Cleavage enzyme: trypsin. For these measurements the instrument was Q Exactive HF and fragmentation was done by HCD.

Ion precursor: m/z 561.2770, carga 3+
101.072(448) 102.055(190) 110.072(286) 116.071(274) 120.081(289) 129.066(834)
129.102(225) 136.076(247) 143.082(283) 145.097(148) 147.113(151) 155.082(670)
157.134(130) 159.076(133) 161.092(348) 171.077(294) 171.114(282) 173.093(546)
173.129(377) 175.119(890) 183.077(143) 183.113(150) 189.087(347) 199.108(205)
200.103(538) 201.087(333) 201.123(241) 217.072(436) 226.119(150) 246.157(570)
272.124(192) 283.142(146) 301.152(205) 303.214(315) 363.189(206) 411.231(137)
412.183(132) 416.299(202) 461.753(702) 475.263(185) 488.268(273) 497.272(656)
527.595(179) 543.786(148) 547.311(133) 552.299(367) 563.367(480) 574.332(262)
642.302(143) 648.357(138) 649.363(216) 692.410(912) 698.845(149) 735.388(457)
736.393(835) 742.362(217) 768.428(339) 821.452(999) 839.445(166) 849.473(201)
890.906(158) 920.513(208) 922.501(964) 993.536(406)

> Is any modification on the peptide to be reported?
No.

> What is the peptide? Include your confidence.
TPSLEDEAAGHVTQAR
Confidence in the match: secure, 99%

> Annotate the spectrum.
imm(Q)	101.072
imm(E)	102.055
imm(H)	110.072
a2	171.114
y1	175.119
b2	199.108
int. AAG	200.103
y2	246.157
int. EAA	272.124
int. TQA-H2O	283.142
int. TQA	301.152
y4	475.263
y15+++	527.595
y5	574.332
y12++	642.302
y13++	698.845
y14++	742.362
y8	839.445